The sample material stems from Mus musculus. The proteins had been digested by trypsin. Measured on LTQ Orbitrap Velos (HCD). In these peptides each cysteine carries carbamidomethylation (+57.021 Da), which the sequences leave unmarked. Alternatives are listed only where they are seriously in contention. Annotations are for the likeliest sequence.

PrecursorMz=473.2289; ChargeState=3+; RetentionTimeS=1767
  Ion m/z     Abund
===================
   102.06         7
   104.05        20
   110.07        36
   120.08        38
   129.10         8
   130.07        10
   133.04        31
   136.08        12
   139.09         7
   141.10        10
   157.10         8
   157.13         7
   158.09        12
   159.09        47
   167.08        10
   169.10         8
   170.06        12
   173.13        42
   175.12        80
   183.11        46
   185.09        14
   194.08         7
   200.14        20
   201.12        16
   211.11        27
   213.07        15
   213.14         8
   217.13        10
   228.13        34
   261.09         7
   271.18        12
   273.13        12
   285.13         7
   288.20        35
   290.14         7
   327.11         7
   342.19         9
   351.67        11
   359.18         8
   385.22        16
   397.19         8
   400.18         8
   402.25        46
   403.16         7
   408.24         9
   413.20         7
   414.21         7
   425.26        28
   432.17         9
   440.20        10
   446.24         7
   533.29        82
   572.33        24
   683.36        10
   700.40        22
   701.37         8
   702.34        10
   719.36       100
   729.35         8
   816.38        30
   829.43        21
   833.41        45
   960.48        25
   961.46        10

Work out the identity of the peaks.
[(102.06, "Imm-E"), (104.05, "Imm-M"), (110.07, "Imm-H"), (120.08, "Imm-F"), (133.04, "a1"), (158.09, "y1-NH3"), (175.12, "y1"), (213.14, "y3++"), (271.18, "y2-NH3"), (288.20, "y2"), (327.11, "b3-H2O"), (342.19, "y5-NH3++"), (408.24, "y3-NH3"), (425.26, "y3"), (440.20, "b4-H2O"), (572.33, "y4"), (683.36, "y5-NH3"), (700.40, "y5"), (829.43, "y6"), (960.48, "y7")]

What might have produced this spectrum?
CPSIMEQFHLR
Conf.: 99%
Other possibilities: n/a

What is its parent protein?
Gamma-crystallin S (Crygs, O35486), residues 115 to 125.

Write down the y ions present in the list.
y1, y2, y3, y4, y5, y6 and y7.

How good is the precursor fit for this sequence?
+0.5 ppm, based on a calculated m/z of 473.2287.

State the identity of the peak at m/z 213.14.
m/z 213.14 is identified as y3++, representing the last 3 residues (HLR), charge 2+.